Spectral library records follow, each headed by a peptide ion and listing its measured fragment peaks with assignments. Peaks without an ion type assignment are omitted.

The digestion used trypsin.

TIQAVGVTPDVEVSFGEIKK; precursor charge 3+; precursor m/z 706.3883
1604.848, 4 <y15> | 1448.761, 20 <y13> | 1347.712, 69 <y12> | 1250.660, 10 <y11>
1135.636, 17 <y10> | 1036.564, 30 <y9> | 943.504, 4 <y18-NH3(2+)> | 907.521, 19 <y8>
852.462, 10 <y16(2+)> | 808.455, 33 <y7> | 802.931, 18 <y15(2+)> | 793.927, 4 <y15-H2O(2+)>
724.883, 36 <y13(2+)> | 721.422, 12 <y6> | 674.359, 68 <y12(2+)> | 574.354, 12 <y5>
568.320, 9 <y10(2+)> | 441.198, 9 <int(PDVE)> | 428.250, 3 <int(GEIK)> | 414.234, 19 <b4>
413.201, 7 <int(VTPD)> | 396.224, 4 <b4-H2O> | 388.291, 8 <y3> | 357.213, 7 <int(VGVT)>
356.192, 4 <int(QAVG)> | 343.197, 27 <b3> | 316.149, 2 <int(EVS)> | 314.135, 6 <int(TPD)>
312.155, 11 <int(PDV)> | 299.170, 18 <int(QAV)> | 298.140, 3 <int(EVS-H2O)> | 275.208, 10 <y2>
258.144, 22 <int(GVT)> | 256.166, 4 <int(VGV)> | 242.150, 10 <int(IQ)> | 240.134, 8 <int(GVT-H2O)>
229.118, 3 <int(VE)> | 228.135, 7 <int(AVG)> | 215.138, 33 <b2> | 213.086, 17 <int(PD)>
201.123, 8 <int(VT)> | 200.103, 21 <int(QA)> | 199.107, 3 <int(TP)> | 197.129, 3 <b2-H2O>
187.144, 100 <a2> | 172.108, 11 <int(QA-CO)> | 171.113, 8 <int(AV)> | 157.097, 13 <int(VG)>
147.113, 12 <y1> | 143.118, 7 <int(AV-CO)> | 130.086, 4 <y1-NH3> | 129.102, 28 <y1-H2O>
120.081, 10 <imm(F)> | 102.055, 3 <imm(E)> | 101.071, 23 <imm(Q)>
Conf.: high

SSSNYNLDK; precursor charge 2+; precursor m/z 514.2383
940.430, 7 <y8> | 853.406, 54 <y7> | 766.369, 24 <y6> | 749.344, 9 <y6-NH3>
652.325, 38 <y5> | 489.265, 39 <y4> | 472.238, 10 <y4-NH3> | 375.223, 24 <y3>
278.113, 7 <int(NY)> | 262.139, 47 <y2> | 244.129, 9 <y2-H2O> | 244.092, 7 <b3-H2O>
202.081, 9 <int(SN)> | 175.071, 29 <b2> | 157.061, 9 <b2-H2O> | 147.113, 47 <y1>
147.076, 84 <a2> | 136.075, 42 <imm(Y)> | 130.086, 24 <y1-NH3> | 129.102, 100 <y1-H2O>
Conf.: high

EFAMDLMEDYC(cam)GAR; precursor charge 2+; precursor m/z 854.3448
1431.566, 21 <y12> | 1360.531, 39 <y11> | 1229.489, 78 <y10> | 1211.479, 6 <y10-H2O>
1114.464, 63 <y9> | 1001.378, 100 <y8> | 870.339, 82 <y7> | 852.331, 9 <y7-H2O>
741.296, 44 <y6> | 707.306, 6 <b6> | 689.292, 5 <b6-H2O> | 626.269, 61 <y5>
594.222, 6 <b5> | 576.212, 26 <b5-H2O> | 463.207, 19 <y4> | 461.184, 9 <b4-H2O>
446.180, 8 <y4-NH3> | 431.196, 3 <int(AMDL)> | 360.157, 13 <int(MDL)> | 348.154, 44 <b3>
330.145, 40 <b3-H2O> | 318.111, 40 <int(AMD)> | 303.177, 14 <y3> | 277.118, 51 <b2>
261.089, 3 <int(ME)> | 259.107, 19 <b2-H2O> | 249.123, 70 <a2> | 247.074, 15 <int(MD)>
246.156, 6 <y2> | 229.118, 10 <int(DL)> | 219.112, 8 <int(FA)> | 203.084, 7 <int(AM)>
201.123, 17 <int(DL-CO)> | 175.119, 32 <y1> | 175.090, 7 <int(AM-CO)> | 136.075, 34 <imm(Y)>
120.081, 34 <imm(F)> | 104.053, 8 <imm(M)> | 102.055, 7 <a1>
Conf.: high

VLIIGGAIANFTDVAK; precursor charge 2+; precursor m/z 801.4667
1389.774, 4 <y14> | 1276.688, 30 <y13> | 1163.603, 71 <y12> | 1106.579, 20 <y11>
1049.556, 6 <y10> | 978.524, 18 <y9> | 865.438, 38 <y8> | 794.402, 14 <y7>
680.357, 9 <y6> | 624.404, 3 <b7> | 533.293, 9 <y5> | 432.244, 5 <y4>
326.243, 43 <b3> | 317.217, 7 <y3> | 299.171, 14 <int(IAN)> | 286.138, 9 <int(DVA)>
228.133, 7 <int(IGG)> | 227.175, 32 <int(LI)> | 218.149, 7 <y2> | 213.159, 100 <b2>
201.123, 11 <y2-NH3> | 200.139, 6 <y2-H2O> | 199.180, 63 <int(LI-CO)> | 186.087, 3 <int(AN)>
185.164, 35 <a2> | 185.128, 5 <int(AI)> | 171.112, 7 <int(IG)> | 157.133, 6 <int(AI-CO)>
147.112, 20 <y1> | 143.118, 5 <int(IG-CO)> | 130.086, 9 <y1-NH3> | 129.102, 23 <y1-H2O>
120.081, 48 <imm(F)>
Conf.: high